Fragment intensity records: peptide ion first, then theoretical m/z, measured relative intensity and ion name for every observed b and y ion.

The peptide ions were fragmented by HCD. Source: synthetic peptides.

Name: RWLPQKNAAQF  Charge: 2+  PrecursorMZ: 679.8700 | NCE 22
1. Mz 166.086 rel 20 id y1
2. Mz 294.145 rel 270 id y2
3. Mz 343.188 rel 70 id b2
4. Mz 365.182 rel 70 id y3
5. Mz 436.219 rel 30 id y4
6. Mz 456.272 rel 999 id b3
7. Mz 462.264 rel 20 id b7^2+
8. Mz 497.783 rel 50 id b8^2+
9. Mz 533.301 rel 70 id b9^2+
10. Mz 550.262 rel 80 id y5
11. Mz 597.331 rel 669 id b10^2+
12. Mz 678.357 rel 90 id y6
13. Mz 681.383 rel 250 id b5
14. Mz 809.478 rel 210 id b6
15. Mz 903.468 rel 350 id y8
16. Mz 923.521 rel 100 id b7
17. Mz 994.558 rel 120 id b8
18. Mz 1016.552 rel 30 id y9
19. Mz 1065.595 rel 390 id b9
20. Mz 1202.632 rel 30 id y10

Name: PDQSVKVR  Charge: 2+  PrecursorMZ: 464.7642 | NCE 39
1. Mz 175.119 rel 779 id y1
2. Mz 213.087 rel 460 id b2
3. Mz 274.187 rel 190 id y2
4. Mz 294.695 rel 30 id y5^2+
5. Mz 341.146 rel 140 id b3
6. Mz 358.724 rel 60 id y6^2+
7. Mz 377.708 rel 20 id b7^2+
8. Mz 402.282 rel 300 id y3
9. Mz 416.238 rel 130 id y7^2+
10. Mz 428.178 rel 30 id b4
11. Mz 501.351 rel 250 id y4
12. Mz 588.383 rel 719 id y5
13. Mz 716.441 rel 739 id y6
14. Mz 754.409 rel 20 id b7
15. Mz 831.468 rel 999 id y7

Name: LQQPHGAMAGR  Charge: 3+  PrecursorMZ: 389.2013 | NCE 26
1. Mz 175.119 rel 115 id y1
2. Mz 232.140 rel 65 id y2
3. Mz 242.150 rel 279 id b2
4. Mz 303.178 rel 115 id y3
5. Mz 350.171 rel 999 id y7^2+
6. Mz 398.698 rel 672 id y8^2+
7. Mz 434.218 rel 229 id y4
8. Mz 462.727 rel 49 id y9^2+
9. Mz 505.255 rel 180 id y5
10. Mz 526.756 rel 197 id y10^2+
11. Mz 562.277 rel 934 id y6
12. Mz 699.336 rel 442 id y7
13. Mz 796.388 rel 672 id y8

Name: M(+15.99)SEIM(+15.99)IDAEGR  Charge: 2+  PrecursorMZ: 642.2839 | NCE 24
1. Mz 175.119 rel 40 id y1
2. Mz 232.140 rel 300 id y2
3. Mz 235.075 rel 669 id b2
4. Mz 361.183 rel 170 id y3
5. Mz 364.117 rel 669 id b3
6. Mz 404.187 rel 70 id y7^2+
7. Mz 432.220 rel 280 id y4
8. Mz 460.729 rel 80 id y8^2+
9. Mz 477.201 rel 360 id b4
10. Mz 525.250 rel 20 id y9^2+
11. Mz 547.247 rel 719 id y5
12. Mz 568.766 rel 30 id y10^2+
13. Mz 624.237 rel 260 id b5
14. Mz 660.331 rel 649 id y6
15. Mz 737.321 rel 160 id b6
16. Mz 807.367 rel 999 id y7
17. Mz 852.348 rel 70 id b7
18. Mz 920.451 rel 689 id y8
19. Mz 923.385 rel 50 id b8
20. Mz 1049.493 rel 320 id y9
21. Mz 1052.427 rel 60 id b9
22. Mz 1136.525 rel 130 id y10

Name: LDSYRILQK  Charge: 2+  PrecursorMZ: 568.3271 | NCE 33
1. Mz 147.113 rel 999 id y1
2. Mz 229.118 rel 589 id b2
3. Mz 275.171 rel 220 id y2
4. Mz 318.161 rel 50 id b5^2+
5. Mz 374.703 rel 80 id b6^2+
6. Mz 388.255 rel 140 id y3
7. Mz 410.756 rel 40 id y6^2+
8. Mz 431.245 rel 20 id b7^2+
9. Mz 454.272 rel 899 id y7^2+
10. Mz 495.274 rel 20 id b8^2+
11. Mz 501.340 rel 80 id y4
12. Mz 635.315 rel 599 id b5
13. Mz 657.441 rel 150 id y5
14. Mz 748.399 rel 619 id b6
15. Mz 820.504 rel 190 id y6
16. Mz 861.483 rel 959 id b7
17. Mz 907.536 rel 989 id y7
18. Mz 989.541 rel 629 id b8
19. Mz 1022.563 rel 969 id y8

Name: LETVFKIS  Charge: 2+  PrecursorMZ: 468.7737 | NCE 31
1. Mz 106.050 rel 110 id y1
2. Mz 219.134 rel 100 id y2
3. Mz 243.134 rel 999 id b2
4. Mz 344.182 rel 170 id b3
5. Mz 347.229 rel 400 id y3
6. Mz 494.297 rel 559 id y4
7. Mz 593.366 rel 100 id y5
8. Mz 694.413 rel 460 id y6
9. Mz 718.413 rel 120 id b6
10. Mz 823.456 rel 140 id y7